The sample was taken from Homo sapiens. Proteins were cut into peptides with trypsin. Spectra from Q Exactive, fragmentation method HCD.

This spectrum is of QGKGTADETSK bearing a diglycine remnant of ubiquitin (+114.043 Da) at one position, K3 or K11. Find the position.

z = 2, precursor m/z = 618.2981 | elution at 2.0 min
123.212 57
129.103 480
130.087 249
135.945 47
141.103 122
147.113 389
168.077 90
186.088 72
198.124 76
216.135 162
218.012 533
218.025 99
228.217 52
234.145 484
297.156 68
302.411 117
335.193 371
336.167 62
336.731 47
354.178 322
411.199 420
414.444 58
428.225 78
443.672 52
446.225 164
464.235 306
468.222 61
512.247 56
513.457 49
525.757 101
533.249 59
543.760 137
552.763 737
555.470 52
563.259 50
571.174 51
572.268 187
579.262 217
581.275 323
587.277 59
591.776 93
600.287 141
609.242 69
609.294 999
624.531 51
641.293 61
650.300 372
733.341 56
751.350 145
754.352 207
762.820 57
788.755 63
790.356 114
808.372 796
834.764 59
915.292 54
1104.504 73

K3 is the modified position, so the peptide reads QGK(gg)GTADETSK. With the modification on K3 there is a fit to y1 at 147.113, y2 at 234.145 and y8 at 808.372; with it on K11 there is not.

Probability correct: 0.99
Assigned peaks:
- y1, 147.113
- y2, 234.145
- y3, 335.193
- y4, 464.235
- y5, 579.262
- y6, 650.300
- y7, 751.350
- y8, 808.372
- y9 2+, 525.757
- b2, 186.088
- b3, 428.225
- y1-H2O, 129.103
- y1-NH3, 130.087
- y2-H2O, 216.135
- y4-H2O, 446.225
- y7-H2O, 733.341
- y8-H2O, 790.356
- b2-H2O, 168.077
- b3-NH3, 411.199
- b4-NH3, 468.222
- b7-H2O, 754.352
- p-H2O 2+, 609.294